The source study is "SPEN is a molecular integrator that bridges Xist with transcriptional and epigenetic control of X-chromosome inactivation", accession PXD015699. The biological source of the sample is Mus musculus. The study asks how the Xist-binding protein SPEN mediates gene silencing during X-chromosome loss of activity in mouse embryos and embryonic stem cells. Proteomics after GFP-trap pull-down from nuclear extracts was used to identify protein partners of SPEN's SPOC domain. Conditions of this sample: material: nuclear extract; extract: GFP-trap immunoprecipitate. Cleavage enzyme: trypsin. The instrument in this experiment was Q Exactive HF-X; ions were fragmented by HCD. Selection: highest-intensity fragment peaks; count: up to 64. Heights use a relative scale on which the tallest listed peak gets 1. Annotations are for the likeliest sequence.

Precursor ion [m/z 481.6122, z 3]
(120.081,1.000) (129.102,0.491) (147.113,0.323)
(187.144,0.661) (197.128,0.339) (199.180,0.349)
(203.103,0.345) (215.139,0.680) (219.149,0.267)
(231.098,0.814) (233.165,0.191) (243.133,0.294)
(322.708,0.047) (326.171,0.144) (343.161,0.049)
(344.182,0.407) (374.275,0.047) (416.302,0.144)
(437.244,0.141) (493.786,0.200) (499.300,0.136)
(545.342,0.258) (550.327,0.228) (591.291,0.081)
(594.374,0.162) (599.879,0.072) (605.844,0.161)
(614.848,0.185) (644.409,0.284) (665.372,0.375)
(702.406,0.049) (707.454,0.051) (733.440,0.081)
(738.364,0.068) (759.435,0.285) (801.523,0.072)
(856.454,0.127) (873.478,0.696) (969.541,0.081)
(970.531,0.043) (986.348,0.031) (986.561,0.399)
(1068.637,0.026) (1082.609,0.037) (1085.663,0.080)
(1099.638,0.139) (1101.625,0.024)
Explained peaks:
ion	m/z
y1 +K	147.113
y3 +RL	416.302
y4 +E	545.342
y5 +V	644.409
y5(2+)	322.708
y6 +D	759.435
y7 +N	873.478
y7(2+)	437.244
y8 +L	986.561
y8(2+)	493.786
y9 +L	1099.638
y9(2+)	550.327
y10(2+) +E	614.848
y11(2+) +T	665.372
b2 +IT	215.139
b3 +E	344.182
y1-H2O	129.102
y7-NH3	856.454
y8-NH3	969.541
y10-H2O(2+)	605.844
b2-H2O	197.128
b3-H2O	326.171
a2	187.144
TE-CO internal	203.103
TE internal	231.098
EL internal	243.133
LND internal	343.161
Candidate peptides:
1) ITELLNDVERLK (99%)
Modifications: none
Mass error: +0.5 ppm
Intensity explained: 74%
Source protein: Uveal autoantigen with coiled-coil domains and ankyrin repeats (Uaca, Q8CGB3)
Residues: 1316-1327
Species: Mus musculus
Neutral mass: 1441.815 Da
Residues the ladder does not order: R10-L11